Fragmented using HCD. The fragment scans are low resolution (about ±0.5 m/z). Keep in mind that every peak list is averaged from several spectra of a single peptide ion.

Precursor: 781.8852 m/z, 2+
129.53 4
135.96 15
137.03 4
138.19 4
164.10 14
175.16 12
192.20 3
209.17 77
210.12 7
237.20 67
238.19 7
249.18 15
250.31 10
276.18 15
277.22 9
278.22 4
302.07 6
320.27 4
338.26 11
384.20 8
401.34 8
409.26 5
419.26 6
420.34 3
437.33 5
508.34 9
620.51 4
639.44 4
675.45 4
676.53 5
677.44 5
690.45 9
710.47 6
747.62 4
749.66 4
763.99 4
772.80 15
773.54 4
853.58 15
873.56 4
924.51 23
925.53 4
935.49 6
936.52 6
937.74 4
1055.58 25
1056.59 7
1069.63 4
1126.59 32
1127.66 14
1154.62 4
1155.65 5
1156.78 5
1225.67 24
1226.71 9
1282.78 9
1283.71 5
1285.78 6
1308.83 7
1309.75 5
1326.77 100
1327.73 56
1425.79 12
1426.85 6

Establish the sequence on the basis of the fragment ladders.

A neutral mass of 1561.756 Da follows from the precursor at m/z 781.8852 with charge 2+.

y ladder, starting at 19.018 for water plus a proton, read from the C-terminus:
y1 175.16: +156.14 = R
y3 401.34: +226.18 = a gap that may be E + P, or L/I + L/I (this step gives no order)
y ion 690.45: +289.11 = a gap that may be C + W (this step gives no order)
y ion 853.58: +163.13 = Y
y ion 924.51: +70.93 = A
y ion 1055.58: +131.07 = M
y ion 1126.59: +71.01 = A
y ion 1225.67: +99.08 = V
y ion 1326.77: +101.10 = T
y ion 1425.79: +99.02 = V
MH+ exceeds the last y ion by 136.97, corresponding to H

b series | from N-terminus | start H+ (1.007):
b2 237.20: +236.19 = a gap that may be H + V (this step gives no order)
b3 338.26: +101.06 = T
b4 437.33: +99.07 = V
b5 508.34: +71.01 = A
b6 639.44: +131.10 = M
b7 710.47: +71.03 = A
b8 873.56: +163.09 = Y

Together the steps give HVTVAMAY<289.11><226.18>R, with each open stretch written as its mass.

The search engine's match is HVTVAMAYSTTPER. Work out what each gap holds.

The gap of 289.11 is STT, calculated 289.127.
The gap of 226.18 is PE, calculated 226.095.
The peptide's calculated mass is 1561.756 Da.

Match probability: 99%
Fragment annotation:
  1326.77 y12+
  209.17 a2+
  237.20 b2+
  1327.73 y12+ isotope
  1126.59 y10+
  1055.58 y9+
  1225.67 y11+
  924.51 y8+
  853.58 y7+
  772.80 prec-H2O++
  135.96 imm(Y)
  1127.66 y10+ isotope
  175.16 y1+
  1425.79 y13+
  338.26 b3+
  508.34 b5+
  1226.71 y11+ isotope
  690.45 y6+
  384.20 y3-NH3+
  401.34 y3+
  1056.59 y9+ isotope
  1308.83 y12-H2O+
  419.26 b4-H2O+
  1426.85 y13+ isotope
  710.47 b7+
  437.33 b4+
  409.26 a4+
  873.56 b8+
  320.27 b3-H2O+
  639.44 b6+
  925.53 y8+ isotope